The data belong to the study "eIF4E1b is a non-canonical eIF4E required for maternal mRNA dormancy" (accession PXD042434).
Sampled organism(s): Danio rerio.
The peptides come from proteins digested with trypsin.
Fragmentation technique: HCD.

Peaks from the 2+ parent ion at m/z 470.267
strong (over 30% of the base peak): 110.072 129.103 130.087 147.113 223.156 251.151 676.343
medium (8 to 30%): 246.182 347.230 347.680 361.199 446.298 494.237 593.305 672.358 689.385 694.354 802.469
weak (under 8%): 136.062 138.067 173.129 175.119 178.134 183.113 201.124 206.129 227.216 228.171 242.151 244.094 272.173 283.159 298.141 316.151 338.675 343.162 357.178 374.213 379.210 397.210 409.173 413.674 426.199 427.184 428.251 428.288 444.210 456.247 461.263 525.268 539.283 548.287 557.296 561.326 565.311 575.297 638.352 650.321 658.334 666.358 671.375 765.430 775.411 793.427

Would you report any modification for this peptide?
Modifications to report: none.

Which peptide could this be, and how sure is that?
HLQDVTVK, 99%

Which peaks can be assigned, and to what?
| m/z | ion |
|---|---|
| 110.072 | immonium H |
| 129.103 | y1-H2O |
| 130.087 | y1-NH3 |
| 147.113 | y1 |
| 173.129 | internal-VT-CO |
| 183.113 | internal-VT-H2O |
| 201.124 | internal-VT |
| 223.156 | a2 |
| 228.171 | y2-H2O |
| 242.151 | internal-LQ |
| 244.094 | internal-QD |
| 246.182 | y2 |
| 251.151 | b2 |
| 298.141 | internal-DVT-H2O |
| 316.151 | internal-DVT |
| 338.675 | b6-H2O 2+ |
| 343.162 | internal-QDV |
| 347.230 | y3 |
| 347.680 | b6 2+ |
| 357.178 | internal-LQD |
| 361.199 | b3-H2O |
| 379.210 | b3 |
| 397.210 | b7 2+ |
| 428.288 | y4-H2O |
| 444.210 | internal-QDVT |
| 446.298 | y4 |
| 456.247 | internal-LQDV |
| 461.263 | parent-H2O 2+ |
| 494.237 | b4 |
| 561.326 | y5 |
| 565.311 | a5 |
| 575.297 | b5-H2O |
| 593.305 | b5 |
| 666.358 | a6 |
| 671.375 | y6-H2O |
| 672.358 | y6-NH3 |
| 676.343 | b6-H2O |
| 689.385 | y6 |
| 694.354 | b6 |
| 765.430 | a7 |
| 775.411 | b7-H2O |
| 793.427 | b7 |
| 802.469 | y7 |

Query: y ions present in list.
y1, y2, y3, y4, y5, y6 and y7.

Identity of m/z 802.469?
Peak m/z 802.469 -> y7: the last 7 residues (LQDVTVK), charge 1+.